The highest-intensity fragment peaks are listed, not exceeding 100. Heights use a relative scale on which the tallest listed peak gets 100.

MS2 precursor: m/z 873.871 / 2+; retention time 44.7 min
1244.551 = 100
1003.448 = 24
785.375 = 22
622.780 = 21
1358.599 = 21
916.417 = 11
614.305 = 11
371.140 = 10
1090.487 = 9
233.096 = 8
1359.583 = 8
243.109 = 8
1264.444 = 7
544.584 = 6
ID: EMQNPGSSMGGGPPNMR, 0.90
Modifications: none; Calculated mass: 1745.7284 Da; Bond coverage: 7 of 16; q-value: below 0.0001; Organism: Solanum lycopersicum; Residues whose order the peaks leave open: E1-Q3, P5-G6, P13-R17
Assigned peaks:
m/z 1244.55: y13
m/z 1003.45: y10
m/z 785.38: y8
m/z 622.78: y13++
m/z 1358.60: y14
m/z 916.42: y9
m/z 614.31: y5
m/z 371.14: b3-H2O
m/z 1090.49: y11
m/z 233.10: a2
m/z 243.11: int(QN)

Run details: Derived from Solanum lycopersicum. Conditions of this sample: strain: Micro-Tom; material: stamens from 10 mm floral buds. Enzyme: trypsin. MS used: Q Exactive.